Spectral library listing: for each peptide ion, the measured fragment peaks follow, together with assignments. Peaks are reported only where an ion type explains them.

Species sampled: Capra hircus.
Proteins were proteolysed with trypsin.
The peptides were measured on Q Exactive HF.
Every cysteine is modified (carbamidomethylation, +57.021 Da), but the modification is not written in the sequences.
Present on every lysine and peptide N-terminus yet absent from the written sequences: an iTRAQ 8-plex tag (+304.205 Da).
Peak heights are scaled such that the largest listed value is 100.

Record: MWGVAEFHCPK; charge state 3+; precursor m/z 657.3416
110.071 100 imm H
133.043 12 imm C(cam)
159.090 8 imm W
305.209 14 whole tag
436.253 17 b1
451.313 21 y1
548.370 20 y2
622.337 14 b2
679.350 13 b3
778.420 11 b4
849.451 15 b5
978.504 13 b6
Confidence in the match: almost certain

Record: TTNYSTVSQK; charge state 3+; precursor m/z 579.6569
101.071 11 imm Q
136.076 100 imm Y
187.107 4 internal VS
216.098 13 internal TN
406.256 19 b1
451.313 53 y1
468.277 7 y6-H2O++
489.292 10 b2-H2O
507.302 15 b2
561.362 15 y2-H2O
562.346 36 y2-NH3
593.355 5 a3
603.341 9 b3-H2O
621.347 89 b3
666.404 34 y3
756.414 12 a4
765.477 5 y4
784.411 19 b4
853.432 14 b5-H2O
871.445 9 b5
954.479 23 b6-H2O
972.497 7 b6
Confidence in the match: almost certain

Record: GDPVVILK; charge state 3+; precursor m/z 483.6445
305.210 19 whole tag
362.230 11 b1
451.315 50 y1
477.257 100 b2
564.400 25 y2
574.307 25 b3
645.385 14 a4
673.377 38 b4
677.486 9 y3
772.450 21 b5
Confidence in the match: almost certain